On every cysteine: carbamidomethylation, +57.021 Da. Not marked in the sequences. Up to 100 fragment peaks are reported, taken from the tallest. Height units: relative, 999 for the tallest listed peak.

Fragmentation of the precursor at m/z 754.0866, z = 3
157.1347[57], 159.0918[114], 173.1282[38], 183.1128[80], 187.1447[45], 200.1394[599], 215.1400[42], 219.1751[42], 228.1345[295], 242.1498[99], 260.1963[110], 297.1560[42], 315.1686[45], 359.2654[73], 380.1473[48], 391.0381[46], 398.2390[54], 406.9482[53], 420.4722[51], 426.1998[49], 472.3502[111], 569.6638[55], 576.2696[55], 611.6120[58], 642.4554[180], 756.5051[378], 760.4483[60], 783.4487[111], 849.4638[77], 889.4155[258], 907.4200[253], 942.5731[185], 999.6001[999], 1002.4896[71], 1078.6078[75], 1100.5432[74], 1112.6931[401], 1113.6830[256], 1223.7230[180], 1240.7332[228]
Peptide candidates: {"NLSEYAQTLQLGWNGLLVLK": 0.99}
Modified residues: none; Chemical formula: C104H166N26O30; Calculated mass: 2259.2263 Da; Error: +5.2 ppm; Bonds covered: 12 of 19; Protein: Putative RNA-binding protein 15B (RBM15B, Q8NDT2); Residues: 710-729; Taxon: Homo sapiens; Order not fixed by the main ion series: N1-L2, E4-T8, G15-L16, L19-K20
Peaks accounted for: 999.60 is y9 | 200.14 is a2 | 1112.69 is y10 | 756.51 is y7 | 228.13 is b2 | 889.42 is b8-H2O | 907.42 is b8 | 1240.73 is y11 | 942.57 is y8 | 642.46 is y6 | 1223.72 is y11-NH3 | 159.09 is immonium W | 783.45 is y14-NH3++ | 472.35 is y4 | 260.20 is y2 | 242.15 is internal LQ | 359.27 is y3 | 1002.49 is b9-H2O | 398.24 is internal NGLL | 426.20 is b4-H2O | 380.15 is internal SEY | 315.17 is b3 | 187.14 is internal TL-CO | 297.16 is b3-H2O | 215.14 is internal TL

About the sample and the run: This one is from Homo sapiens. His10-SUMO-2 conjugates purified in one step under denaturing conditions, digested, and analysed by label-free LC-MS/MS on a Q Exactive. Sample details: strain: U2OS; treatment: hydroxyurea; time: 2 h; extract: His10-SUMO-2 conjugate purification (denaturing). The enzyme used for digestion was trypsin. Spectra were acquired by HCD fragmentation.